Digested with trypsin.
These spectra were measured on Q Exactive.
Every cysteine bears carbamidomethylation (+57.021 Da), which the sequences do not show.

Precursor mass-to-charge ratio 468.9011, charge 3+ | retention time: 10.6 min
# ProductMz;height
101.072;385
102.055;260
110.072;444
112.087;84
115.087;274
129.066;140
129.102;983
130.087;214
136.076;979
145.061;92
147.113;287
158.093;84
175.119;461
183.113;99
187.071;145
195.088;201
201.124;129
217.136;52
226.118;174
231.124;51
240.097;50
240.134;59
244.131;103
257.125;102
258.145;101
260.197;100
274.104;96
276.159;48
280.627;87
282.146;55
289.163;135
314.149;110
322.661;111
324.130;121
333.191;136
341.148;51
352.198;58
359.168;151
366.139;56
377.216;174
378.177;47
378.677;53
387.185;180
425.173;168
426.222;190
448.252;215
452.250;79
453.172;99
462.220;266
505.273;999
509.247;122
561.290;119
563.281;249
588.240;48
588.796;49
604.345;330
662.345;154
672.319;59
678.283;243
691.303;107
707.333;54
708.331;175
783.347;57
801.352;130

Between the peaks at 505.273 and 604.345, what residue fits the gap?
Difference 99.072, in line with valine (V) (residue mass 99.068).

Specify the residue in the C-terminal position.
That is arginine (R).

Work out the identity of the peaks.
{"immonium Q": 101.072, "immonium E": 102.055, "immonium H": 110.072, "immonium R-NH3": 112.087, "immonium Y": 136.076, "y1-NH3": 158.093, "y1": 175.119, "b2-H2O": 226.118, "b2": 244.131, "y3": 377.216, "y4": 448.252, "y5": 505.273, "b4": 509.247, "y6": 604.345, "b6-H2O": 783.347, "b6": 801.352}

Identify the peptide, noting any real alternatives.
DKHQYEVGATTR
Probability: 0.98
Probably co-isolated: GHETYQQVGEEK [z=3] - y1 147.113, b2 195.088, b3 324.130, y4 462.220, y5 561.290, b5 588.240